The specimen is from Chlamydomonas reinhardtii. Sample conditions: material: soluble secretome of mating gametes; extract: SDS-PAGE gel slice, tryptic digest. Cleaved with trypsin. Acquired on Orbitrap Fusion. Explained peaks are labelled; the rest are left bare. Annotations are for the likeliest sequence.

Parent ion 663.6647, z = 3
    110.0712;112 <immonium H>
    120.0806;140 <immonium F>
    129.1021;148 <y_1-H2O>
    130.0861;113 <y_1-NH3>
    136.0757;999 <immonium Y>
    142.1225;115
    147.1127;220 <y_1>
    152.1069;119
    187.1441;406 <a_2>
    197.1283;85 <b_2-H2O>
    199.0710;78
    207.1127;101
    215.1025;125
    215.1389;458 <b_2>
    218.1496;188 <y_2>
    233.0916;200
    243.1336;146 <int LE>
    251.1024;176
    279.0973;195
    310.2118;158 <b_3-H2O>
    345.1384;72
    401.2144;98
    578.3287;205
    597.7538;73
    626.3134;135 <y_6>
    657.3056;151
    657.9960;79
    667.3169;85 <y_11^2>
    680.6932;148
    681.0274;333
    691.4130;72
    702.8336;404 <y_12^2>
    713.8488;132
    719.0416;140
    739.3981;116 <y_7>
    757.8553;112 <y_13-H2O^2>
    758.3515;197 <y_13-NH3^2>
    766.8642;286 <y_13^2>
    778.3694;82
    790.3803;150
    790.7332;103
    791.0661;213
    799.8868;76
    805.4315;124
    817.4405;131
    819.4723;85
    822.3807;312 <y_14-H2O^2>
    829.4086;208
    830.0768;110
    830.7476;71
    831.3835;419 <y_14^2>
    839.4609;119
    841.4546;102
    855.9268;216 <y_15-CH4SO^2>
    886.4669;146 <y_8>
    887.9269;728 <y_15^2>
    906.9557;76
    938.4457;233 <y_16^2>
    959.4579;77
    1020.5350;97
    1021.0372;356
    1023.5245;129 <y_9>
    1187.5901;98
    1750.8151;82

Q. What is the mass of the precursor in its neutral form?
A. It is 1987.972 Da, since (m/z − 1.00728) × 3 gives that value.

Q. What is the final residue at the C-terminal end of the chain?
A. The residue is lysine (K).

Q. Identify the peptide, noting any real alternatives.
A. LTLEQAM[Oxidation]YHFISGYTAK, probability 99%

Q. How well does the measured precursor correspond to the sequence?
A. The m/z calculates to 663.6644, so the error is +0.5 ppm.